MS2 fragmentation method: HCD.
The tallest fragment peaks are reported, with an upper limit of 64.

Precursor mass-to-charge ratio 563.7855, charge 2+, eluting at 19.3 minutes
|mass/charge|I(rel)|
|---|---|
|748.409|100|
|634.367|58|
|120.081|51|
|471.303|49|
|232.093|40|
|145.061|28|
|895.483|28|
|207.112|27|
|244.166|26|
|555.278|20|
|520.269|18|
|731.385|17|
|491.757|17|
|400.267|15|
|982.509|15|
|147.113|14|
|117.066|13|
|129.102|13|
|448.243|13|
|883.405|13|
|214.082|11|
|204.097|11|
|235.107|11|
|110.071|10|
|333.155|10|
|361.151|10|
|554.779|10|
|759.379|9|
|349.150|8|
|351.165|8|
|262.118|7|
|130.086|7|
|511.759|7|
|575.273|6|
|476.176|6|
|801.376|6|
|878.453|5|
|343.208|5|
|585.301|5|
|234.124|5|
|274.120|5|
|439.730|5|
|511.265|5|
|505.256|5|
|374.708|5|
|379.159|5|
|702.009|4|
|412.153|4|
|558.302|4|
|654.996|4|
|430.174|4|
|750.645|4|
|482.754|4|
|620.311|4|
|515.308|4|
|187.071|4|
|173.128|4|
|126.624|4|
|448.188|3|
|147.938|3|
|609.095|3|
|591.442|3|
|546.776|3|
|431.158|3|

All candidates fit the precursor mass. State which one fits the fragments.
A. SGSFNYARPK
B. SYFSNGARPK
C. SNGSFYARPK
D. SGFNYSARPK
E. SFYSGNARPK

A; SGSFNYARPK.

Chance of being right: 99%
Peak identities:
ion	m/z
y(6)	748.41
y(5)	634.37
imm F	120.08
y(4)	471.30
b(3)	232.09
b(2)	145.06
y(7)	895.48
SF-CO internal	207.11
y(2)	244.17
prec-NH3 2+	555.28
y(9) 2+	520.27
y(6)-NH3	731.39
y(8) 2+	491.76
y(3)	400.27
y(8)	982.51
y(1)	147.11
a(2)	117.07
y(1)-H2O	129.10
y(7) 2+	448.24
b(8)	883.41
b(3)-H2O	214.08
a(3)	204.10
SF internal	235.11
b(4)-H2O	361.15
prec-H2O 2+	554.78
SFN internal	349.15
a(4)	351.17
FN internal	262.12
y(1)-NH3	130.09
y(9)-NH3 2+	511.76
b(5)-NH3	476.18
y(7)-NH3	878.45
FN-CO internal	234.12
y(7)-NH3 2+	439.73
y(9)-H2O 2+	511.27
y(6) 2+	374.71
b(4)	379.16
y(8)-H2O 2+	482.75